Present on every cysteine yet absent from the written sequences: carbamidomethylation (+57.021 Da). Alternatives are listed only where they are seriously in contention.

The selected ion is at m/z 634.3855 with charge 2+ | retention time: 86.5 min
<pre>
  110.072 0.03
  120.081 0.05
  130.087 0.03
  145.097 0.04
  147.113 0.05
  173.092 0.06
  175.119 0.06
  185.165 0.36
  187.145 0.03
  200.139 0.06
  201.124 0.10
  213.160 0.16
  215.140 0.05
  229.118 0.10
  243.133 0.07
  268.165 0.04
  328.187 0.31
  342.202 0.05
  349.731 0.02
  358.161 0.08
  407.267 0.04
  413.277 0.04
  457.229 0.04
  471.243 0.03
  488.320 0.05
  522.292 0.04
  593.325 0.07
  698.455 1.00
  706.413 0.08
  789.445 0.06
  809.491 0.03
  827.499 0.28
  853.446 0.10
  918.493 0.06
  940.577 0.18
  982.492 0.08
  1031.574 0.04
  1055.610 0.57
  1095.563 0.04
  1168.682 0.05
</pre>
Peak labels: y1 (175.119), a2 (185.165), LS internal (201.124), b2 (213.160), LE-28 internal (215.140), LD internal (229.118), LE internal (243.133), b3 (328.187), LDL internal (342.202), y6^2+ (349.731), DLE internal (358.161), LDLE internal (471.243), y4 (488.320), y6 (698.455), y7-18 (809.491), y7 (827.499), y8 (940.577), y9 (1055.610)
Peptide call: VLDLEPLSLLR
Certainty: 0.99
Modified residues: none
Molecular formula: C58H102N14O17
Calculated monoisotopic mass: 1266.7547 Da
Mass error: +1.3 ppm
Intensity explained: 76%
Cleavages seen: 6 of 10
From protein: Glycosyltransferase family 28 N-terminal domain-containing protein (SMACR_05173, A0A8S8ZVY4)
Residues: 350-360
Species: Sordaria macrospora
Likely also present: ATLEM(ox)LADFLK, 2+, precursor 634.33. Ions: y1 (147.113), b2 (173.092), y3 (407.267), y4 (522.292), y6 (706.413), y7 (853.446), y8 (982.492)

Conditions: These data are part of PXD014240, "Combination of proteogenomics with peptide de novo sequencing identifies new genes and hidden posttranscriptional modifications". The origin of the sample is Sordaria macrospora. The sample: strain: R19027 (wild type); genotype: wild type; genome: PRJNA391581; material: mycelium; time: 7 days; medium: BMM liquid medium; method: trypsin digestion, pH 8. Digest: trypsin.